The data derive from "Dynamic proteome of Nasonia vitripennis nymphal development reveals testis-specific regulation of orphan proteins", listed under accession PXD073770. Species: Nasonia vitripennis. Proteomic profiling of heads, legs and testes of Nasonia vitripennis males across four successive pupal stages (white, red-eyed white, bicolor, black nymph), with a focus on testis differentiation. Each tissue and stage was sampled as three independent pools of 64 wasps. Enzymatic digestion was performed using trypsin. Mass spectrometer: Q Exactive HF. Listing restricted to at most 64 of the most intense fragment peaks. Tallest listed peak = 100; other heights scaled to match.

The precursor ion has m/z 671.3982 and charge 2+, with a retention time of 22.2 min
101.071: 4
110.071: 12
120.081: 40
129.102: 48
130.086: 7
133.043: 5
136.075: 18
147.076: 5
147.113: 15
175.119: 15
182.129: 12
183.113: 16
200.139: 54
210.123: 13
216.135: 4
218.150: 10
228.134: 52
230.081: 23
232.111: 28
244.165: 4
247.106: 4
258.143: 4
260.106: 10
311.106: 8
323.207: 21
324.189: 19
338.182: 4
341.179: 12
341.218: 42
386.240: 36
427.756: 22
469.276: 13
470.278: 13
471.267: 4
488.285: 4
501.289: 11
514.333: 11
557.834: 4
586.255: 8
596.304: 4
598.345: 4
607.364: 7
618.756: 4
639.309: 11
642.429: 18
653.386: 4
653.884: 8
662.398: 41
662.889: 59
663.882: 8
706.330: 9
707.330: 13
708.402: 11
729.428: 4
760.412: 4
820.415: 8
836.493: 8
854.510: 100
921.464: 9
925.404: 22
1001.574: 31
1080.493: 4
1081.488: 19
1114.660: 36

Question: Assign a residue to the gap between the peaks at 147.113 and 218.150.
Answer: Here the gap is 71.037, a match for alanine (A) with its residue mass of 71.037.

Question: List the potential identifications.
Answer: QVLFPDKKPAAK
How sure: 99%
Next best: nothing close

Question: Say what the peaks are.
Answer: 147.113 -> y(1), 218.150 -> y(2), 386.240 -> y(4), 514.333 -> y(5), 642.429 -> y(6), 854.510 -> y(8), 427.756 -> y(8)^2, 1001.574 -> y(9), 501.289 -> y(9)^2, 1114.660 -> y(10), 557.834 -> y(10)^2, 607.364 -> y(11)^2, 228.134 -> b(2), 341.218 -> b(3), 488.285 -> b(4), 598.345 -> b(11)^2, 129.102 -> y(1)-H2O, 130.086 -> y(1)-NH3, 836.493 -> y(8)-H2O, 210.123 -> b(2)-H2O, 323.207 -> b(3)-H2O, 324.189 -> b(3)-NH3, 470.278 -> b(4)-H2O, 101.071 -> a(1), 200.139 -> a(2), 662.398 -> parent-H2O^2, 662.889 -> parent-NH3^2, 341.179 -> PDK internal, 469.276 -> PDKK internal, 120.081 -> imm. F